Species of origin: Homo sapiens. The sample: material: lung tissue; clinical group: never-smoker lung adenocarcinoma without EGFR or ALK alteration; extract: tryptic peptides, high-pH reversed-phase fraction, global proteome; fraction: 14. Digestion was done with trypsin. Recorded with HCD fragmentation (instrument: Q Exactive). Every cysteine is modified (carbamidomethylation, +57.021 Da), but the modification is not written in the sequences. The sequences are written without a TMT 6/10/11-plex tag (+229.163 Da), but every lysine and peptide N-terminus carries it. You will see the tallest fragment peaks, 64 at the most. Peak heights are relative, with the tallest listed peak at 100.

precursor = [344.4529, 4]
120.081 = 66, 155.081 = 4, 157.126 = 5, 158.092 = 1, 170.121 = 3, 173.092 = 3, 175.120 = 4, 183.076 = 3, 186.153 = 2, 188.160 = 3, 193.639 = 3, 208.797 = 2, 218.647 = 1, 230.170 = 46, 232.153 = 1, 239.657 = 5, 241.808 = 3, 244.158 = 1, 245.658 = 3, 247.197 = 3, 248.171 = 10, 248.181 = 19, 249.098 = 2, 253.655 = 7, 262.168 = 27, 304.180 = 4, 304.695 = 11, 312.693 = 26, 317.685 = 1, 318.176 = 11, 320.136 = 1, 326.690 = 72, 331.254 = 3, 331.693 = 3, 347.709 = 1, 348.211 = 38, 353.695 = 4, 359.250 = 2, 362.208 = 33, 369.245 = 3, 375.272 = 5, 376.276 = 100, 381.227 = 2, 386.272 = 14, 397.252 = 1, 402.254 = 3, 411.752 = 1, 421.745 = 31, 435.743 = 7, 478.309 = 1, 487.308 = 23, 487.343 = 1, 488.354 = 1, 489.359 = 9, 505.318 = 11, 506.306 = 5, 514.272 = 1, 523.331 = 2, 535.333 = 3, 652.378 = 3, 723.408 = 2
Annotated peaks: 376.276 (y1 +K); 505.318 (y2 +E); 386.272 (b1 +R); 193.639 (b1 2+); 523.331 (b2 +H); 262.168 (b2 2+); 652.378 (b3 +E); 326.690 (b3 2+); 723.408 (b4 +A); 362.208 (b4 2+); 241.808 (b4 3+); 435.743 (b5 2+ +F); 359.250 (y1-NH3); 487.308 (y2-H2O); 244.158 (y2-H2O 2+); 506.306 (b2-NH3); 253.655 (b2-NH3 2+); 317.685 (b3-H2O 2+); 318.176 (b3-NH3 2+); 353.695 (b4-NH3 2+); 120.081 (immonium F); 230.170 (intact tag)
Possible identities:
#1 RHEAFEK	confident, 99%
Mods: only the fixed ones
Error: +0.3 ppm
Share of listed intensity explained: 66%
Bonds covered: 6 of 6
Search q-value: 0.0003
Residues whose order the peaks leave open: none